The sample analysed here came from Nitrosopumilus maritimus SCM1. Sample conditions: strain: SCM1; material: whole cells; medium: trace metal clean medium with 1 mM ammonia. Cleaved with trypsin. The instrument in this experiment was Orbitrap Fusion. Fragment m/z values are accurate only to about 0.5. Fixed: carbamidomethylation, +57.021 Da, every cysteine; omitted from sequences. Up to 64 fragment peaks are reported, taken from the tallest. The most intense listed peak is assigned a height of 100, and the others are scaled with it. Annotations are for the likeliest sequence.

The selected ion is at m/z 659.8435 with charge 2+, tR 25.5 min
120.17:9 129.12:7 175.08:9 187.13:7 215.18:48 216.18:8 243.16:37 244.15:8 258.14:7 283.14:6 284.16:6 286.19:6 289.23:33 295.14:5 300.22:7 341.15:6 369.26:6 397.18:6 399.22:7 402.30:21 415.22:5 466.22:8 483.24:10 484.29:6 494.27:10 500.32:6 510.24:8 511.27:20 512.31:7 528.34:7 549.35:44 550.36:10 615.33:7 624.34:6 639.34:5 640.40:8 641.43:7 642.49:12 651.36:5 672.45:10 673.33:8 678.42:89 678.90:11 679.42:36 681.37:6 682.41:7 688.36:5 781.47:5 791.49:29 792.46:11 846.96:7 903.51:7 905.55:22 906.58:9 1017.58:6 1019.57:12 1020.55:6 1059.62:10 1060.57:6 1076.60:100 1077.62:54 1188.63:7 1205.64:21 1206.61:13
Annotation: 120.17 (F immonium) | 175.08 (y1) | 215.18 (a2) | 243.16 (b2) | 283.14 (b3-NH3) | 289.23 (y3) | 300.22 (b3) | 397.18 (b4-NH3) | 402.30 (y4) | 500.32 (a5) | 510.24 (b5-H2O) | 511.27 (b5-NH3) | 512.31 (b5-NH3 isotope) | 528.34 (b5) | 549.35 (y5) | 550.36 (y5 isotope) | 624.34 (b6-NH3) | 678.42 (y6) | 791.49 (y7) | 792.46 (y7 isotope) | 905.55 (y8) | 906.58 (y8 isotope) | 1019.57 (y9) | 1020.55 (y9 isotope) | 1059.62 (a10 or y10-NH3) | 1076.60 (y10) | 1077.62 (y10 isotope) | 1188.63 (y11-NH3) | 1205.64 (y11) | 1206.61 (y11 isotope)
Proposed peptides:
  IEGNNIEFLGGR [very strong]
Mods: none
Chemical formula: C57H91N17O19
Monoisotopic mass: 1317.6677 Da
Mass error: +3.6 ppm
Backbone bonds with an ion: 10 of 11
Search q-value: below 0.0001
Protein match: DNA helicase (Nmar_0242, A9A310)
Protein's organism: Nitrosopumilus maritimus